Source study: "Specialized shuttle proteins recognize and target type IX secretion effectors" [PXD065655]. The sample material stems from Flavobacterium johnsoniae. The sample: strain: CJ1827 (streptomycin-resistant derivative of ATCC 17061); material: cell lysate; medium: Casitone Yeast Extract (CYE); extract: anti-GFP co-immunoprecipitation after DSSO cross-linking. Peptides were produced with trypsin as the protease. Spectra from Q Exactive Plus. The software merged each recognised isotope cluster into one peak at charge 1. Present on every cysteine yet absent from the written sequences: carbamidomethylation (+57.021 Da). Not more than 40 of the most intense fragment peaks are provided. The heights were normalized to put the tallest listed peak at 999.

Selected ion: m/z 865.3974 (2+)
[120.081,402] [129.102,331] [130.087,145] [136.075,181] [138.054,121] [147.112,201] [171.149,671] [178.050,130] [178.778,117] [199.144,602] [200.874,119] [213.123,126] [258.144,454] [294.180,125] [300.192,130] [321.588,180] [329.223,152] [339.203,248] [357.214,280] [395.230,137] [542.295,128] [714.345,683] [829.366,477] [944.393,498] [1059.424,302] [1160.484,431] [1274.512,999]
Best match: VVTGVNTDDN[Deamidated]GDFTFK (firm, 99%)
Mods: deamidation on N10
Elemental formula: C75H112N18O29
Theoretical neutral mass: 1728.7843 Da
Mass error: -2.3 ppm
Explained intensity: 87%
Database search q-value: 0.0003
From protein: Outer membrane receptor for ferrienterochelin and colicins (SAMN05444388_103236, A0A1M5KW87)
Measured neutral mass: 1728.780 Da
Assigned peaks: 1274.512 = y11 | 714.345 = y6 | 171.149 = a2 | 199.144 = b2 | 944.393 = y8 | 829.366 = y7 | 258.144 = internal-VTG | 1160.484 = y10 | 120.081 = immonium F | 129.102 = y1-H2O | 1059.424 = y9 | 357.214 = b4 | 339.203 = b4-H2O | 147.112 = y1 | 130.087 = y1-NH3 | 395.230 = y3 | 300.192 = b3 | 542.295 = y4 | 294.180 = y2